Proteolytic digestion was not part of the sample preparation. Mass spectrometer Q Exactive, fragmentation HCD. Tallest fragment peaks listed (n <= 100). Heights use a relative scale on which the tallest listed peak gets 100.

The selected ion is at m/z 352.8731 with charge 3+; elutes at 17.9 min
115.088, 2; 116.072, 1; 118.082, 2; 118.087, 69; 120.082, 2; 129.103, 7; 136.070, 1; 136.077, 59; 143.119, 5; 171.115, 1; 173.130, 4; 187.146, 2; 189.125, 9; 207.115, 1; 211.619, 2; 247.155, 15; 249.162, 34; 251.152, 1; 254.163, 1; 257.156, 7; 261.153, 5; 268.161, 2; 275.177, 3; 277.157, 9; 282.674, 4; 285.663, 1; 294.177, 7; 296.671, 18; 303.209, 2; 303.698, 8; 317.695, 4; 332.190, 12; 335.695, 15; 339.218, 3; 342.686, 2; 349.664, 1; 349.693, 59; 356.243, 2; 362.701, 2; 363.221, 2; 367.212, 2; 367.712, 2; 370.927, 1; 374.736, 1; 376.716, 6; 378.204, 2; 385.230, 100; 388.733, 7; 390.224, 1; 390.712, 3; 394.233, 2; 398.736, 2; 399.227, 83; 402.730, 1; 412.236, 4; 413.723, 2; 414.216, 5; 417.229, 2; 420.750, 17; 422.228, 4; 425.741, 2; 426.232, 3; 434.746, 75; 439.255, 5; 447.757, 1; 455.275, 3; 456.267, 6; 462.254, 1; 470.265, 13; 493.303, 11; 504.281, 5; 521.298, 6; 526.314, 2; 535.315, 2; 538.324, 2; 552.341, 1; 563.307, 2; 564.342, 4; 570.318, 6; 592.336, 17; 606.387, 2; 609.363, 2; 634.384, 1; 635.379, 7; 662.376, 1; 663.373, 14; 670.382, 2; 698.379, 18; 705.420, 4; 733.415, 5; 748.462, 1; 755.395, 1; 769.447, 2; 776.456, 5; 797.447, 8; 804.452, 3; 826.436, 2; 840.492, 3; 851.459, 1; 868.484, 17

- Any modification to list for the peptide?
  No.

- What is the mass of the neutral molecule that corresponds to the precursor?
  (m/z − 1.00728) × 3 = 1055.597 Da.

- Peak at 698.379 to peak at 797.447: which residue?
  Here the gap is 99.068, a match for valine (V) with its residue mass of 99.068.

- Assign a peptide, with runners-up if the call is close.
  YLHRQVAAV
Match confidence: confident

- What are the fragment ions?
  {"y1": 118.087, "Imm-Y": 136.077, "y2-H2O": 171.115, "y2": 189.125, "a2": 249.162, "internal LH": 251.152, "b2": 277.157, "b4++": 285.663, "b5++": 349.693, "b6-H2O++": 390.224, "b6-NH3++": 390.712, "b6++": 399.227, "b3": 414.216, "internal HRQ": 422.228, "b7-H2O++": 425.741, "b7-NH3++": 426.232, "b7++": 434.746, "internal RQVA": 455.275, "b8++": 470.265, "internal HRQV": 521.298, "internal LHRQ": 535.315, "b4": 570.318, "a5": 670.382, "b5": 698.379, "a6": 769.447, "b6": 797.447, "a7": 840.492, "b7-NH3": 851.459, "b7": 868.484}

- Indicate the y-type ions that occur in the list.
  y1 and y2.

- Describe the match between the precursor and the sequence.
  Error +9.3 ppm vs. calculated m/z 352.8698.

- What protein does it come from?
  Antigen peptide transporter 1 (TAP1, Q03518), residues 576 to 584.

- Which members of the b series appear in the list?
  b2, b3, b4, b5, b6, b7 and b8.